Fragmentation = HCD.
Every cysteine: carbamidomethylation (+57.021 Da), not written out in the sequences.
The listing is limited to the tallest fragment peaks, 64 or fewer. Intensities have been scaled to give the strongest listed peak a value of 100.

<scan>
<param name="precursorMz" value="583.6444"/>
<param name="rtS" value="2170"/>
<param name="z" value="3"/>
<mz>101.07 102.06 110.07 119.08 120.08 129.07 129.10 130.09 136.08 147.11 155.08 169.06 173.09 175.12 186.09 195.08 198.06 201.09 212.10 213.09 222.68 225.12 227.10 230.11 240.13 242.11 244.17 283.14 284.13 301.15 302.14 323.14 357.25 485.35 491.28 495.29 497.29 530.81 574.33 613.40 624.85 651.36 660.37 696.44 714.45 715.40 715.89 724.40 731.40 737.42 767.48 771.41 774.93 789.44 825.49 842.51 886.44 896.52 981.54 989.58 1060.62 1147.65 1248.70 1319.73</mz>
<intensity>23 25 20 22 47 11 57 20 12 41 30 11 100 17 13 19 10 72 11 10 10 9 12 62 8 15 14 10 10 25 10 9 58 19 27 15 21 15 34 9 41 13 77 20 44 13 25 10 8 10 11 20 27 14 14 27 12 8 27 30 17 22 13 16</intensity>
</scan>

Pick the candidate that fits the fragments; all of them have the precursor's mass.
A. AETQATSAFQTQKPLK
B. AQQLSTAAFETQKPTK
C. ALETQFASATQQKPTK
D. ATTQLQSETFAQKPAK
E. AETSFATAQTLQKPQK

Result: A, AETQATSAFQTQKPLK. The counts of b and y ions that match are 20 for A, 2 for B, 1 for C, 2 for D and 6 for E.

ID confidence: firm, 99%
Assignments:
m/z 147.11: y(1) +K
m/z 357.25: y(3) +PL
m/z 485.35: y(4) +K
m/z 613.40: y(5) +Q
m/z 714.45: y(6) +T
m/z 842.51: y(7) +Q
m/z 989.58: y(8) +F
m/z 495.29: y(8)²⁺
m/z 1060.62: y(9) +A
m/z 530.81: y(9)²⁺
m/z 1147.65: y(10) +S
m/z 574.33: y(10)²⁺
m/z 1248.70: y(11) +T
m/z 624.85: y(11)²⁺
m/z 1319.73: y(12) +A
m/z 660.37: y(12)²⁺
m/z 724.40: y(13)²⁺ +Q
m/z 774.93: y(14)²⁺ +T
m/z 201.09: b(2) +AE
m/z 302.14: b(3) +T
m/z 129.10: y(1)-H2O
m/z 130.09: y(1)-NH3
m/z 696.44: y(6)-H2O
m/z 825.49: y(7)-NH3
m/z 651.36: y(12)-H2O²⁺
m/z 715.40: y(13)-H2O²⁺
m/z 715.89: y(13)-NH3²⁺
m/z 284.13: b(3)-H2O
m/z 173.09: a(2)
m/z 212.10: int(TQ-H2O)
m/z 230.11: int(TQ)
m/z 283.14: int(TQA-H2O)
m/z 301.15: int(TQA)
m/z 101.07: Q immonium
m/z 102.06: E immonium
m/z 120.08: F immonium